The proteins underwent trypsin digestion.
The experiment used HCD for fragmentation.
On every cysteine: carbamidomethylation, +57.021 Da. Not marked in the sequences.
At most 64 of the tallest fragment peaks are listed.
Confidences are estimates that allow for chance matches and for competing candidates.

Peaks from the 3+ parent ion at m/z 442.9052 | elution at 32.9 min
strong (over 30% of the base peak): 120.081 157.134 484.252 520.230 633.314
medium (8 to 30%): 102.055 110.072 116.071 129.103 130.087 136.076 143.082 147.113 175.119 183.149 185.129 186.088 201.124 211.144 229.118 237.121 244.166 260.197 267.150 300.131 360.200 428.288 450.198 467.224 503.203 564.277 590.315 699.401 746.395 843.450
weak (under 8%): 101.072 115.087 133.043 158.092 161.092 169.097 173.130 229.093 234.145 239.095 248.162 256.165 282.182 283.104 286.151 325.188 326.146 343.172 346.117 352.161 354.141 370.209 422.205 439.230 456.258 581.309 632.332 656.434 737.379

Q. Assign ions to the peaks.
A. 175.119 is y1 +R, 360.200 is y3 +GQ, 520.230 is y4 +C, 633.314 is y5 +L, 746.395 is y6 +L, 843.450 is y7 +P, 185.129 is b2 +LA, 256.165 is b3 +A, 370.209 is b4 +N, 484.252 is b5 +N, 581.309 is b6 +P, 158.092 is y1-NH3, 286.151 is y2-NH3, 343.172 is y3-NH3, 503.203 is y4-NH3, 467.224 is b5-NH3, 564.277 is b6-NH3, 157.134 is a2, 456.258 is a5, 115.087 is internal AA-CO, 143.082 is internal AA, 183.149 is internal PL-CO, 186.088 is internal AN, 211.144 is internal PL, 229.093 is internal NN, 300.131 is internal ANN, 325.188 is internal NPL, 326.146 is internal NNP, 346.117 is internal CGQ, 439.230 is internal NNPL, 101.072 is imm. Q, 133.043 is imm. C(cam)

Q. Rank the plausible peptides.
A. LAANNPLLCGQR (0.99)